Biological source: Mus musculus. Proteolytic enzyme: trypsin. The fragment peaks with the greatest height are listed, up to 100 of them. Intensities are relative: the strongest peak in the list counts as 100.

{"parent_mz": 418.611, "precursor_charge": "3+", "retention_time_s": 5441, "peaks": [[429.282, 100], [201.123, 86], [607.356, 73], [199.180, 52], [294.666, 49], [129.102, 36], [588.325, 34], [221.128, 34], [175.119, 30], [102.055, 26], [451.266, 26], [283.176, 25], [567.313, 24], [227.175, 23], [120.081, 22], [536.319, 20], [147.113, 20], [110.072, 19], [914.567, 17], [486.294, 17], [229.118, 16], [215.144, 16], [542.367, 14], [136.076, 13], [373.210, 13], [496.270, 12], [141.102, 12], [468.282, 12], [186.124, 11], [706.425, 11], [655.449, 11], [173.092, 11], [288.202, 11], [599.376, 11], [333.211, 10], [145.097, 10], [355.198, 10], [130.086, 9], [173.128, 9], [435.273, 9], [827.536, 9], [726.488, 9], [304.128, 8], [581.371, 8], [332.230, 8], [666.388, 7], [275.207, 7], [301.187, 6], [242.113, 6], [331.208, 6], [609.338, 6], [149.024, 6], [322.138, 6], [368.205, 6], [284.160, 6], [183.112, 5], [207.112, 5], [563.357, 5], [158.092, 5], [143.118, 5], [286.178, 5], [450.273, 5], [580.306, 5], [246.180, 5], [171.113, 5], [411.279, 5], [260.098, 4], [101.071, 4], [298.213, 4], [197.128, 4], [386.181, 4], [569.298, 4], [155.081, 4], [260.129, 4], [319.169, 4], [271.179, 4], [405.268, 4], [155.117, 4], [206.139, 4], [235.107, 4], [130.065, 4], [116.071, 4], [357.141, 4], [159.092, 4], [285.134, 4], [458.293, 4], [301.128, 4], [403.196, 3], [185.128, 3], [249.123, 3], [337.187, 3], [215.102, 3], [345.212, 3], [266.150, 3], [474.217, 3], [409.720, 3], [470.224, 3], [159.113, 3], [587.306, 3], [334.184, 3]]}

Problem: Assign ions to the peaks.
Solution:
- 129.102: y1-H2O
- 130.086: y1-NH3
- 147.113: y1
- 199.180: a2
- 215.144: y4 2+
- 227.175: b2
- 275.207: y2
- 283.176: PGK internal
- 286.178: TAL internal
- 298.213: ALI internal
- 332.230: y3
- 373.210: ISTA internal
- 405.268: y8-H2O 2+
- 429.282: y4
- 542.367: y5
- 581.371: b6-H2O
- 599.376: b6
- 655.449: y6
- 726.488: y7
- 827.536: y8
- 914.567: y9

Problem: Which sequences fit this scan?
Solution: ILISTALIPGKK
Estimated probability: 0.99
Next best: -

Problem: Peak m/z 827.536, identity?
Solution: The ion y8 accounts for m/z 827.536: the last 8 residues (TALIPGKK), charge 1+.

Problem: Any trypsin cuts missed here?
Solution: 1, located after K11.

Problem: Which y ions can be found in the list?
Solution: y1, y2, y3, y4, y5, y6, y7, y8 and y9.